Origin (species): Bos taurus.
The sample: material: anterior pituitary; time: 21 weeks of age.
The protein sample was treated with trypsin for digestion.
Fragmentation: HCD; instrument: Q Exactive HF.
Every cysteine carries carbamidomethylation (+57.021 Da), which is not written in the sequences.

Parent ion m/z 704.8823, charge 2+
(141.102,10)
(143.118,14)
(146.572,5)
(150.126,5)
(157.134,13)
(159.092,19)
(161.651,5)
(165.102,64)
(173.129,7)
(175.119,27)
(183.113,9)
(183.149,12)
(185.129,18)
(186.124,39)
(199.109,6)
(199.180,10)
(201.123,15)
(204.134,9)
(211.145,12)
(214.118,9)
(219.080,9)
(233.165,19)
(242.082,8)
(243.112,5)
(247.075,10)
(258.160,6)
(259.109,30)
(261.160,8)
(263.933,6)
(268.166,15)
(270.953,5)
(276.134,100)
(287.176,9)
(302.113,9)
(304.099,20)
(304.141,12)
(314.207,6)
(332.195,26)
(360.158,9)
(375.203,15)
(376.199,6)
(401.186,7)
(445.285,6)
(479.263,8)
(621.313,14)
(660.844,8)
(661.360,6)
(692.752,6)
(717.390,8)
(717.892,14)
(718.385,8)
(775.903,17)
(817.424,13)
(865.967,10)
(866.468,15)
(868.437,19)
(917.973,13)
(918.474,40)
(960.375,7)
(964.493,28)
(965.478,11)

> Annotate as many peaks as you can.
y1 +R 175.119, y3 +AE 375.203, y8 817.424, y9 +F 964.493, b2 +AI 185.129, b3 +F 332.195, b4 +I 445.285, y12-NH3²⁺ 660.844, a2 157.134

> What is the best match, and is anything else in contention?
AIFIFLSNAGAER
Assignment confidence: 99%